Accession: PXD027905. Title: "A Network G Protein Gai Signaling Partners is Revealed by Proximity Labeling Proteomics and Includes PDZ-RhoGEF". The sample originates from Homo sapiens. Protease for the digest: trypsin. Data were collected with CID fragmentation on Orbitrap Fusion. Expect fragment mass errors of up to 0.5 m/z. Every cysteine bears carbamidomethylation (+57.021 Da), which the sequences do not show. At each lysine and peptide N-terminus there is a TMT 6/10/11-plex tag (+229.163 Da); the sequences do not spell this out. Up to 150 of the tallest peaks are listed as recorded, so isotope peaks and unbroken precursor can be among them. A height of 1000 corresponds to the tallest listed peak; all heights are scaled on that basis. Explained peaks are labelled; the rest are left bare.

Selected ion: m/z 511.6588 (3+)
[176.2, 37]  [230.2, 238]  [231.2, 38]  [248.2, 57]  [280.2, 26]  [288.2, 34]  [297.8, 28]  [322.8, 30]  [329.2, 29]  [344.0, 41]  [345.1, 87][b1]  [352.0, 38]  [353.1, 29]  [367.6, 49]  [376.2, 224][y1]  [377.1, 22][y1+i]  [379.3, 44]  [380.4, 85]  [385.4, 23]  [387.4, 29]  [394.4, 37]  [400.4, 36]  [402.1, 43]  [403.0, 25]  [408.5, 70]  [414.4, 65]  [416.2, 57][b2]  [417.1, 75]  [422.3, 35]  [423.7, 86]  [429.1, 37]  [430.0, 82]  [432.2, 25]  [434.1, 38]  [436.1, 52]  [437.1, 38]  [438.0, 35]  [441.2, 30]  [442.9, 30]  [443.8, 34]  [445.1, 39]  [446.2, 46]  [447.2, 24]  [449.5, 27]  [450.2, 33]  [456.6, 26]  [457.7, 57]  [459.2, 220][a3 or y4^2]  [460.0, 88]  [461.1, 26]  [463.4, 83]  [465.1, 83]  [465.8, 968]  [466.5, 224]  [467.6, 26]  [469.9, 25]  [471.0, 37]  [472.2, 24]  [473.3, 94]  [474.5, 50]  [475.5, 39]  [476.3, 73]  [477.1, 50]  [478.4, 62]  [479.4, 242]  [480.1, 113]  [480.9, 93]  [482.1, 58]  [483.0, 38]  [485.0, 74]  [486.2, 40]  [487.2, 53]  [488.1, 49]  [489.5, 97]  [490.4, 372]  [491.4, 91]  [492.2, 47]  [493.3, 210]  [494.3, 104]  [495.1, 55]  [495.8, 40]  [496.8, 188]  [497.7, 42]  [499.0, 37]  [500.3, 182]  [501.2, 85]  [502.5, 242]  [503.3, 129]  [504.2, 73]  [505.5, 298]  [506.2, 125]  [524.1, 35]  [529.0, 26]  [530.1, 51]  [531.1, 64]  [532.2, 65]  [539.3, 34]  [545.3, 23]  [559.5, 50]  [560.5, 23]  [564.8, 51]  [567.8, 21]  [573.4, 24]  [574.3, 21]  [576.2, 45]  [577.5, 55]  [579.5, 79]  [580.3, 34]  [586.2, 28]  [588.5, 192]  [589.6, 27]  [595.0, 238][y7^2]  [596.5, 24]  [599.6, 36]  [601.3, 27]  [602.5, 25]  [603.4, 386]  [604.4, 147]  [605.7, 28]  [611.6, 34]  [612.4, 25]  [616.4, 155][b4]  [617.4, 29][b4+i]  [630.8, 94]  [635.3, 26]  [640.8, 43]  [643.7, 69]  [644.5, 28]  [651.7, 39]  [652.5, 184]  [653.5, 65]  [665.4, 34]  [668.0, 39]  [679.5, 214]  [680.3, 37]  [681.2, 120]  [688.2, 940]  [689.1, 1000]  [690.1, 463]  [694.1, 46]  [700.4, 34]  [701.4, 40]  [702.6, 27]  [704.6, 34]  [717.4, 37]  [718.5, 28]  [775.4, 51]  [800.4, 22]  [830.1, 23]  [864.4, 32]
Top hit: DAAEAIKK (85%)
Modifications: only the fixed ones
Chemical formula: C60[13C]12H124N13[15N]3O19
Error: +0.2 ppm
Intensity explained: 8%
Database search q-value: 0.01
From protein: Isocitrate dehydrogenase [NADP] cytoplasmic (IDH1, O75874)
Measured neutral mass: 1531.955 Da
Residues whose order the peaks leave open: A3-E4, A5-K7